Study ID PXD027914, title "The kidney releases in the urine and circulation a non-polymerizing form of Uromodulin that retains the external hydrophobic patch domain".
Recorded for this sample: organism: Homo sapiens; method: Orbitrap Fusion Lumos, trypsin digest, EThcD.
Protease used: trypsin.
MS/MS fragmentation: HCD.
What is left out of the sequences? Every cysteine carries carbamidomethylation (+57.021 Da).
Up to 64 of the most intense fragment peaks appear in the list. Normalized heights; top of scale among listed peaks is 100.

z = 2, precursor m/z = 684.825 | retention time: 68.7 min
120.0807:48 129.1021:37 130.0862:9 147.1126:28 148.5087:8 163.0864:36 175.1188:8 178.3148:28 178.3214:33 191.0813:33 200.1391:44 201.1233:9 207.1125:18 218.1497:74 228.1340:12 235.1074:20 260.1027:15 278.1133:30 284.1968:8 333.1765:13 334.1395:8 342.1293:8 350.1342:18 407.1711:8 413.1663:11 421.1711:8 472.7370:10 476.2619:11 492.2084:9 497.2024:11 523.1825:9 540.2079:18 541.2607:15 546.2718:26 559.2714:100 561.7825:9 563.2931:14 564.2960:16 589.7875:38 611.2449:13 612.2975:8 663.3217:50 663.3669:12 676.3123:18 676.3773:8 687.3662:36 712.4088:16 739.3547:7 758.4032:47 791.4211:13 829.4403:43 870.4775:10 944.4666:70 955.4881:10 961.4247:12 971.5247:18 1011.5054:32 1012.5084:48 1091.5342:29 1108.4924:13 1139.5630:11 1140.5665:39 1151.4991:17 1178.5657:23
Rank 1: (carb)-FSFDAAKPEDAK - strong
Mods: carbamylation on the N-terminus
Cleavages seen: 10 of 11
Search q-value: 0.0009
Fragment assignments: 120.0807: F immonium | 129.1021: y1-H2O | 130.0862: y1-NH3 | 147.1126: y1 | 163.0864: a1 | 191.0813: b1 | 200.1391: y2-H2O | 201.1233: y2-NH3 | 207.1125: internal SF-CO | 218.1497: y2 | 235.1074: internal SF | 260.1027: b2-H2O | 278.1133: b2 | 333.1765: y3 | 334.1395: internal FDA | 342.1293: internal PED | 350.1342: internal SFD | 407.1711: b3-H2O | 413.1663: internal PEDA | 421.1711: internal SFDA | 472.7370: y9²⁺ | 540.2079: b4 | 541.2607: y5-H2O | 546.2718: y10²⁺ | 559.2714: y5 | 589.7875: y11²⁺ | 611.2449: b5 | 676.3123: prec-NH3²⁺ | 687.3662: y6 | 758.4032: y7 | 829.4403: y8 | 944.4666: y9 | 1091.5342: y10 | 1151.4991: b10 | 1178.5657: y11